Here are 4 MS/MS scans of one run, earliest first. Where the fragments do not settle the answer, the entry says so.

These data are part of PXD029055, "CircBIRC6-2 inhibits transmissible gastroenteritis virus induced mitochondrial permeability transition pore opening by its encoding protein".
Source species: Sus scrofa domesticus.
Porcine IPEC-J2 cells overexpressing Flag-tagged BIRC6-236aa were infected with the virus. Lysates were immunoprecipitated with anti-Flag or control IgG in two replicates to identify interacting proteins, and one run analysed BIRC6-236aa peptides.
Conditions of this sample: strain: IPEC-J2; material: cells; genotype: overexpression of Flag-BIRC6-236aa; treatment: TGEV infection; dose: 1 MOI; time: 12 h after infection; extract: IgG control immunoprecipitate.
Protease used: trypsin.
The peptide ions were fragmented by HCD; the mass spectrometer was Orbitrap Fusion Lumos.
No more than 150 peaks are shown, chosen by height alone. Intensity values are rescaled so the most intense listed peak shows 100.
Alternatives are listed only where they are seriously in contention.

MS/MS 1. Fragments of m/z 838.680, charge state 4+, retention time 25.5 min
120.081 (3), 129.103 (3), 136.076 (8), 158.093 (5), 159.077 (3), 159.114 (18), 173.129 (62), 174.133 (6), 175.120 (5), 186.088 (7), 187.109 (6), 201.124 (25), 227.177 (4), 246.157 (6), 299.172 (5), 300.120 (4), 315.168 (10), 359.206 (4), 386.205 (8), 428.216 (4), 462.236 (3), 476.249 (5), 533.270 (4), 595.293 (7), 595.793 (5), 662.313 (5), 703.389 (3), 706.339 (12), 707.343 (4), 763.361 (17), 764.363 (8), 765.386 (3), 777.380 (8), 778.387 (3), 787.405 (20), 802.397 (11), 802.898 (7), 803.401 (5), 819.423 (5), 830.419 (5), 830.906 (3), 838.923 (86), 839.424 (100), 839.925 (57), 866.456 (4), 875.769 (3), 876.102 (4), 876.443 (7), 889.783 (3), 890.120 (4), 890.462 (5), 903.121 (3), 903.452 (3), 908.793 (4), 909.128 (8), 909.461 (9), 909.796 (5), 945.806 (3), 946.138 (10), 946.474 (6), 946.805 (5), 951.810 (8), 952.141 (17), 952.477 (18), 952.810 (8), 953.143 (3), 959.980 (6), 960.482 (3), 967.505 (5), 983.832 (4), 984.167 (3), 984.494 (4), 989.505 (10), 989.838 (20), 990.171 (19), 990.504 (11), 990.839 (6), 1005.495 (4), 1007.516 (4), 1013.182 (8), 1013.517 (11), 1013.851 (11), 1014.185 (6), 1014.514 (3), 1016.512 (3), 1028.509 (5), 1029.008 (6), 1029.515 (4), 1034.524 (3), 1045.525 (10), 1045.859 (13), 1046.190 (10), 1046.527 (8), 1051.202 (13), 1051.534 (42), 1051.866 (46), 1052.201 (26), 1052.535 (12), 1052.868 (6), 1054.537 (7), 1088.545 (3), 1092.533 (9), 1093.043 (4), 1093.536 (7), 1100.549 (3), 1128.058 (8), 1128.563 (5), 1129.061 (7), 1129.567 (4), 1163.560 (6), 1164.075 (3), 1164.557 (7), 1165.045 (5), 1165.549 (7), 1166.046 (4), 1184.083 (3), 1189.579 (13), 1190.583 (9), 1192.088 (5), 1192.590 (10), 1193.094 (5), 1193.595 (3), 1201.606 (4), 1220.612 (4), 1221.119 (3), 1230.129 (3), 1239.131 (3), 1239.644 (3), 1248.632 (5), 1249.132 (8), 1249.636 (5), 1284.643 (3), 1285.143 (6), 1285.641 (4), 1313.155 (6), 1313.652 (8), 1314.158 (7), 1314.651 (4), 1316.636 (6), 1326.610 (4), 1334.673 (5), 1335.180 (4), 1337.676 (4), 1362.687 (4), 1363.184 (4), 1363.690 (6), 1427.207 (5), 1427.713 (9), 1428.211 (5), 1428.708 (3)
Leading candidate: TVNALEVELQAQHNLRD(+57.02)SLENTLTETEAR
Chance of being right: 0.55
Close rivals: TVNALEVELQAQH(+57.02)NLRDSLENTLTETEAR, probability 0.05; TVNALEVELQAQHNLRDSLE(+57.02)NTLTETEAR, probability 0.05
The doubt is over which residue is modified.
Explained peaks (first sequence): 175.120 -> y1, 246.157 -> y2, 476.249 -> y4, 706.339 -> y6, 819.423 -> y7, 1034.524 -> y9, 1163.560 -> y10, 959.980 -> y16²⁺, 1028.509 -> y17²⁺, 1092.533 -> y18²⁺, 1128.058 -> y19²⁺, 1192.088 -> y20²⁺, 1248.632 -> y21²⁺, 1313.155 -> y22²⁺, 875.769 -> y22³⁺, 1362.687 -> y23²⁺, 908.793 -> y23³⁺, 1427.207 -> y24²⁺, 951.810 -> y24³⁺, 989.505 -> y25³⁺, 1013.182 -> y26³⁺, 1051.202 -> y27³⁺, 201.124 -> b2, 315.168 -> b3, 386.205 -> b4, 158.093 -> y1-NH3, 802.397 -> y7-NH3, 1016.512 -> y9-H2O, 765.386 -> b14-H2O²⁺, 173.129 -> a2, 186.088 -> int NA, 299.172 -> int NAL, 428.216 -> int NALE, 174.133 -> a2 M+1, 707.343 -> y6 M+1, 803.401 -> y7-NH3 M+1, 876.102 -> y22³⁺ M+1, 876.443 -> y22³⁺ M+2, 909.128 -> y23³⁺ M+1, 909.461 -> y23³⁺ M+2, 909.796 -> y23³⁺ M+3, 952.141 -> y24³⁺ M+1, 952.477 -> y24³⁺ M+2, 952.810 -> y24³⁺ M+3, 960.482 -> y16²⁺ M+1, 989.838 -> y25³⁺ M+1, 990.171 -> y25³⁺ M+2, 990.504 -> y25³⁺ M+3, 1013.517 -> y26³⁺ M+1, 1013.851 -> y26³⁺ M+2, 1014.185 -> y26³⁺ M+3, 1029.008 -> y17²⁺ M+1, 1029.515 -> y17²⁺ M+2, 1051.534 -> y27³⁺ M+1, 1051.866 -> y27³⁺ M+2, 1052.201 -> y27³⁺ M+3, 1093.043 -> y18²⁺ M+1, 1093.536 -> y18²⁺ M+2, 1128.563 -> y19²⁺ M+1, 1129.061 -> y19²⁺ M+2, 1129.567 -> y19²⁺ M+3, 1164.557 -> y10 M+1, 1192.590 -> y20²⁺ M+1, 1193.094 -> y20²⁺ M+2, 1193.595 -> y20²⁺ M+3, 1249.132 -> y21²⁺ M+1, 1249.636 -> y21²⁺ M+2, 1313.652 -> y22²⁺ M+1, 1314.158 -> y22²⁺ M+2, 1314.651 -> y22²⁺ M+3, 1363.184 -> y23²⁺ M+1, 1363.690 -> y23²⁺ M+2, 1427.713 -> y24²⁺ M+1, 1428.211 -> y24²⁺ M+2, 1428.708 -> y24²⁺ M+3

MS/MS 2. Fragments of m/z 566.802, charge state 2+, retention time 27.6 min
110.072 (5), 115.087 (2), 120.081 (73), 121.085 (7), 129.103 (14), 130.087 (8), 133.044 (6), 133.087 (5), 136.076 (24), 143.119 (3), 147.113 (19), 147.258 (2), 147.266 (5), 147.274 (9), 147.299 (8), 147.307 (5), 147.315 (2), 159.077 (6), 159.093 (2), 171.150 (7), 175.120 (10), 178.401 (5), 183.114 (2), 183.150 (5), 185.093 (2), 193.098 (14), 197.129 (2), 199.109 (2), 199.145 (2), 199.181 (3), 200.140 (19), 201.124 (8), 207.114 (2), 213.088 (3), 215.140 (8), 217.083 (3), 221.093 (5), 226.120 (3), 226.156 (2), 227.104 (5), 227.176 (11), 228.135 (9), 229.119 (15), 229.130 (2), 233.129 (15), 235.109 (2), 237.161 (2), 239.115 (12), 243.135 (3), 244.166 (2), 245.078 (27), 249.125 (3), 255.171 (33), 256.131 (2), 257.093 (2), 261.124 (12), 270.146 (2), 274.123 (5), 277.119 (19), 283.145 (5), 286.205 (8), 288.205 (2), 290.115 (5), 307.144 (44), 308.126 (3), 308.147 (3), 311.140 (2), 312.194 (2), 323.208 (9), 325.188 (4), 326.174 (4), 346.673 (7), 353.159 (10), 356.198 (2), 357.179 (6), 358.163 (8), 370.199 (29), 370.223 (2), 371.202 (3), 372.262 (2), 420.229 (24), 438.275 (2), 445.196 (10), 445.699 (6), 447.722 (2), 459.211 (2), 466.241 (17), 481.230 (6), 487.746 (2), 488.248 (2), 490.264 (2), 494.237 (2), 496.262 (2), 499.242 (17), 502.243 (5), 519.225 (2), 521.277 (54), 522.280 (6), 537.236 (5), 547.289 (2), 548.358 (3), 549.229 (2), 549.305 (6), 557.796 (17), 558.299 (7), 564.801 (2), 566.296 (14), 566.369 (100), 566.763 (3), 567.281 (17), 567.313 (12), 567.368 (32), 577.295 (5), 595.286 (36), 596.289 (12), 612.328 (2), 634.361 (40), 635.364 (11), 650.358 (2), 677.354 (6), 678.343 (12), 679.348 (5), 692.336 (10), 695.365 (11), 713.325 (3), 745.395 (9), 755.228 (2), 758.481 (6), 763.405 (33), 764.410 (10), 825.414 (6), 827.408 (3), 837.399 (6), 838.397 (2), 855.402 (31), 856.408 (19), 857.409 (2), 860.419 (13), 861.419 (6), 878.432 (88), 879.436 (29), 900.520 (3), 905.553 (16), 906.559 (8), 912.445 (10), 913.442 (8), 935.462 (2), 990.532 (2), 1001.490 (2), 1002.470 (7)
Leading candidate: (+27.99)-ILDELTLC(+57.02)K
Chance of being right: 0.70
Close rivals: (+27.99)-LLDELTLC(+57.02)K, probability 0.15
The I/L forms fit the peaks equally well.
Explained peaks (first sequence): 147.113 -> y1, 307.144 -> y2, 420.229 -> y3, 521.277 -> y4, 634.361 -> y5, 763.405 -> y6, 878.432 -> y7, 496.262 -> y8²⁺, 255.171 -> b2, 370.199 -> b3, 499.242 -> b4, 612.328 -> b5, 129.103 -> y1-H2O, 130.087 -> y1-NH3, 290.115 -> y2-NH3, 745.395 -> y6-H2O, 860.419 -> y7-H2O, 487.746 -> y8-NH3²⁺, 237.161 -> b2-H2O, 481.230 -> b4-H2O, 695.365 -> b6-H2O, 227.176 -> a2, 557.796 -> precursor-H2O²⁺, 197.129 -> int LT-H2O, 201.124 -> int LD-CO, 215.140 -> int LT, 217.083 -> int DE-CO, 229.119 -> int LD, 243.135 -> int EL, 245.078 -> int DE, 274.123 -> int LC(+57.02), 358.163 -> int LDE, 459.211 -> int DELT, 133.044 -> imm C(cam), 308.147 -> y2 M+1, 371.202 -> b3 M+1, 488.248 -> y8-NH3²⁺ M+1, 522.280 -> y4 M+1, 558.299 -> precursor-H2O²⁺ M+1, 635.364 -> y5 M+1, 764.410 -> y6 M+1, 861.419 -> y7-H2O M+1, 879.436 -> y7 M+1

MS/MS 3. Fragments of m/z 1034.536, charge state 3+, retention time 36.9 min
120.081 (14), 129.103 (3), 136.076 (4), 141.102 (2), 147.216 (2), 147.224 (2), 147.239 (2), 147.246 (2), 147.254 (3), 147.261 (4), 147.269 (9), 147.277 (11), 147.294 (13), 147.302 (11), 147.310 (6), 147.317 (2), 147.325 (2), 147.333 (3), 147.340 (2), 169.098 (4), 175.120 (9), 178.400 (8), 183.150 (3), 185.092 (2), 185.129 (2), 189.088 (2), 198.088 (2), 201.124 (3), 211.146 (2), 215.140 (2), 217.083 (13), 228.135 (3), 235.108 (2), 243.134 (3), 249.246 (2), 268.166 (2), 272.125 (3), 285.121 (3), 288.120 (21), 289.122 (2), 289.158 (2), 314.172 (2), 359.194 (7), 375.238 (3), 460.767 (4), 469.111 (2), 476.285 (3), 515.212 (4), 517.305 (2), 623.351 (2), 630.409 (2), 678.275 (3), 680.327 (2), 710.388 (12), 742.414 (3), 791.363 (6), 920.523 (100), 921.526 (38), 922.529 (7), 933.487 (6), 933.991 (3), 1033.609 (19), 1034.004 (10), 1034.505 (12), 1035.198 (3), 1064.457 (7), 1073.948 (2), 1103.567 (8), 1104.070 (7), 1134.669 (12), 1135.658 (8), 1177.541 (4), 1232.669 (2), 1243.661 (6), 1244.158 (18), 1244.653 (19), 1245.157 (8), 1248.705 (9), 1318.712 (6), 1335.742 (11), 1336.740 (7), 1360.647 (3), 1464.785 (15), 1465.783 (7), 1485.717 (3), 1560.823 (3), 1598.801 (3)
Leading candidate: SEAVN(+0.98)GNLDYILSFLESNTLPLSFTSLR
Chance of being right: 0.75
Close rivals: SEAVNGN(+0.98)LDYILSFLESNTLPLSFTSLR, probability 0.15
Explained peaks (first sequence): 175.120 -> y1, 375.238 -> y3, 476.285 -> y4, 623.351 -> y5, 710.388 -> y6, 920.523 -> y8, 460.767 -> y8²⁺, 517.305 -> y9²⁺, 1134.669 -> y10, 1248.705 -> y11, 1335.742 -> y12, 1464.785 -> y13, 217.083 -> b2, 288.120 -> b3, 1064.457 -> b10, 1177.541 -> b11, 1318.712 -> y12-NH3, 1560.823 -> y14-NH3, 1360.647 -> b13-NH3, 189.088 -> a2, 183.150 -> int LP-CO, 201.124 -> int LS, 211.146 -> int LP, 215.140 -> int TL, 228.135 -> int NL, 235.108 -> int SF, 243.134 -> int LE, 272.125 -> int VN(+0.98)G, 120.081 -> imm F, 136.076 -> imm Y, 289.122 -> b3 M+1, 921.526 -> y8 M+1, 922.529 -> y8 M+2, 1336.740 -> y12 M+1, 1465.783 -> y13 M+1

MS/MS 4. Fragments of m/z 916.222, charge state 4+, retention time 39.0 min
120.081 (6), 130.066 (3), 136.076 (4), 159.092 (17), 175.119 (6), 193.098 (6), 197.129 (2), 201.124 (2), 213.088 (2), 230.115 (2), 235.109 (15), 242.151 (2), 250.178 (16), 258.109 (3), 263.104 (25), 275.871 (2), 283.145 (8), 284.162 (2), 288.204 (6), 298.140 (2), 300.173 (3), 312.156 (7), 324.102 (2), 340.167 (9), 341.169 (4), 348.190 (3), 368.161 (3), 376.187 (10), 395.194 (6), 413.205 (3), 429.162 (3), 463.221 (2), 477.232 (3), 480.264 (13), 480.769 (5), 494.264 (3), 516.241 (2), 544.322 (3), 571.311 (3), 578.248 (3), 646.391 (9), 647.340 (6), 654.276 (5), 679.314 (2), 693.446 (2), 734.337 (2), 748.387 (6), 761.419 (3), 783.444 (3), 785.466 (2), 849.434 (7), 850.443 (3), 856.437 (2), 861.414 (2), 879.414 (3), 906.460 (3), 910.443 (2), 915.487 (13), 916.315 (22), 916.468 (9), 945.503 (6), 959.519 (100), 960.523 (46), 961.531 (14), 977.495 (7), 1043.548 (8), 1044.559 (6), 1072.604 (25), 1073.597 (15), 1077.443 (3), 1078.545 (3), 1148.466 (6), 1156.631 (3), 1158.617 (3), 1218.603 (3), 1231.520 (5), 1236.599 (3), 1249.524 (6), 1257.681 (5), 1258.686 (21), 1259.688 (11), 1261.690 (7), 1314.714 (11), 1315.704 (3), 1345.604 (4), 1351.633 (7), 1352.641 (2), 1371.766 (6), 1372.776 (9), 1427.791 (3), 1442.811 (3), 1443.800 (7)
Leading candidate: DFLSDPDTDAATIQEVSEAVLALWLPTDSATVLR at M+2
Chance of being right: 0.90
Explained peaks: 175.119 -> y1, 288.204 -> y2, 646.391 -> y6, 761.419 -> y7, 959.519 -> y9, 480.264 -> y9²⁺, 1072.604 -> y10, 1258.686 -> y11, 1371.766 -> y12, 1442.811 -> y13, 263.104 -> b2, 376.187 -> b3, 463.221 -> b4, 578.248 -> b5, 1077.443 -> b10, 1249.524 -> b12, 1231.520 -> b12-H2O, 235.109 -> a2, 348.190 -> a3, 201.124 -> int LS, 213.088 -> int DP, 230.115 -> int QE-CO, 242.151 -> int IQ, 258.109 -> int QE, 300.173 -> int LW, 413.205 -> int LSDP, 429.162 -> int DPDT, 120.081 -> imm F, 159.092 -> imm W, 480.769 -> y9²⁺ M+1, 960.523 -> y9 M+1, 961.531 -> y9 M+2, 1259.688 -> y11 M+1, 1372.776 -> y12 M+1